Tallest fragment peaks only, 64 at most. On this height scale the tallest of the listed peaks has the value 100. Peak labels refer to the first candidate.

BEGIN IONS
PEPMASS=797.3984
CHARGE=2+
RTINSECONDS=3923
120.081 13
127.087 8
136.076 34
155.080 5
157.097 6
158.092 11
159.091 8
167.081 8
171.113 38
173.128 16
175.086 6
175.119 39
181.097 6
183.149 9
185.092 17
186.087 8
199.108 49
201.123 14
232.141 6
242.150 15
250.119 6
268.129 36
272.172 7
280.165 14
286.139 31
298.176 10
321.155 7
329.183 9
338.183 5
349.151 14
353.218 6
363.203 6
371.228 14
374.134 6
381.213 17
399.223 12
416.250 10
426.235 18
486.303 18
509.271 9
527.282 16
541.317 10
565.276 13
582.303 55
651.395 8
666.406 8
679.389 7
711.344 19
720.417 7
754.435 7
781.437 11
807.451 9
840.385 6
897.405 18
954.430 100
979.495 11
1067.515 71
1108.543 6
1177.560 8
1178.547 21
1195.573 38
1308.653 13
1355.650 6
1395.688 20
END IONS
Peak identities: 175.119 = y1 +R, 338.183 = y2 +Y, 582.303 = y4 +PF, 711.344 = y5 +E, 840.385 = y6 +E, 897.405 = y7 +G, 954.430 = y8 +G, 1067.515 = y9 +L, 1195.573 = y10 +Q, 1308.653 = y11 +L, 1395.688 = y12 +S, 199.108 = b2 +TP, 286.139 = b3 +S, 399.223 = b4 +L, 527.282 = b5 +Q, 158.092 = y1-17, 321.155 = y2-17, 565.276 = y4-17, 1177.560 = y10-18, 1178.547 = y10-17, 181.097 = b2-18, 268.129 = b3-18, 381.213 = b4-18, 509.271 = b5-18, 171.113 = a2, 371.228 = a4, 157.097 = int(PS-28), 167.081 = int(PS-18), 173.128 = int(SL-28), 185.092 = int(PS), 201.123 = int(SL), 242.150 = int(LQ), 280.165 = int(PSL-18), 298.176 = int(PSL), 329.183 = int(SLQ), 426.235 = int(PSLQ), 120.081 = imm(F), 136.076 = imm(Y)
Best match: TPSLQLGGEEPFYR 99%
Mods: none
Calculated monoisotopic mass: 1592.7835 Da
Explained intensity: 80%
Backbone bonds with an ion: 11 of 13
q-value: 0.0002
Protein: ubiquitinyl hydrolase 1 (PTSG_09392, F2UMH7)
Residues: 3894-3907
Taxon: Salpingoeca rosetta
Neutral mass: 1592.782 Da

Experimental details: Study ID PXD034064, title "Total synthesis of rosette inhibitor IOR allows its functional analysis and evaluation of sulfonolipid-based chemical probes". The peptides result from digestion with trypsin.